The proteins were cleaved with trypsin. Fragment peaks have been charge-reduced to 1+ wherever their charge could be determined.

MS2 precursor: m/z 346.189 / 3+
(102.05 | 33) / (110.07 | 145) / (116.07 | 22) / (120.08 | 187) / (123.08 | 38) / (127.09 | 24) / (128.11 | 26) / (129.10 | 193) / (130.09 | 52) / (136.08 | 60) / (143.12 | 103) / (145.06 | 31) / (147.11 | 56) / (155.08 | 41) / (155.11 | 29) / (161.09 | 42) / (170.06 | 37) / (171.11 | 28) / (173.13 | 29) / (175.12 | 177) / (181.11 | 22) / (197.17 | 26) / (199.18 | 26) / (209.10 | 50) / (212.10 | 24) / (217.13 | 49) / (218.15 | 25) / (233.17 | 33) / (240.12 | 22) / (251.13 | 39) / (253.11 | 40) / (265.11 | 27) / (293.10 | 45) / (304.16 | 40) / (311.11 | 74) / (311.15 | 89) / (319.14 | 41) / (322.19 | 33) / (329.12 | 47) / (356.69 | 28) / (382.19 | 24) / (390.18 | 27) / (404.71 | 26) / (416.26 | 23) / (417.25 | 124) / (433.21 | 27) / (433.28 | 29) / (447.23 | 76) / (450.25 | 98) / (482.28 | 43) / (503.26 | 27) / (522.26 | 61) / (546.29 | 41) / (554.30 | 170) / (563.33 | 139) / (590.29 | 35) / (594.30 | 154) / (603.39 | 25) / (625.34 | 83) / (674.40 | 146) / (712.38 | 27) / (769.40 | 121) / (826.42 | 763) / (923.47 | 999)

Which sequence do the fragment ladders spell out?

The precursor sits at m/z 346.189 with charge 3+, so the neutral mass is 1035.545 Da.

For the y series, read from the C-terminus and start from water plus a proton (19.018):
y1 175.12: +156.10 = R
y2 304.16: +129.04 = E
y3 417.25: +113.09 = L/I
y4 554.30: +137.05 = H
y5 625.34: +71.04 = A
y6 712.38: +87.04 = S
y7 769.40: +57.02 = G
y8 826.42: +57.02 = G
y9 923.47: +97.05 = P
Last y ion to MH+: 113.08 = L/I

matched_peptide = IPGGSAHLER; calculated_mass = 1035.546 Da. Caveat: nothing in these steps tells L from I.

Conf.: 99%
Peak labels: 923.47 (y9+), 826.42 (y8+), 175.12 (y1+), 554.30 (y4+), 110.07 (immonium H), 417.25 (y3+), 769.40 (y7+), 625.34 (y5+), 209.10 (internal AH), 155.08 (internal PG), 304.16 (y2+), 322.19 (internal AHL), 102.05 (immonium E), 145.06 (internal GS), 356.69 (y6++), 712.38 (y6+), 404.71 (y8-H2O++), 212.10 (internal PGG), 127.09 (internal PG-CO), 181.11 (internal AH-CO)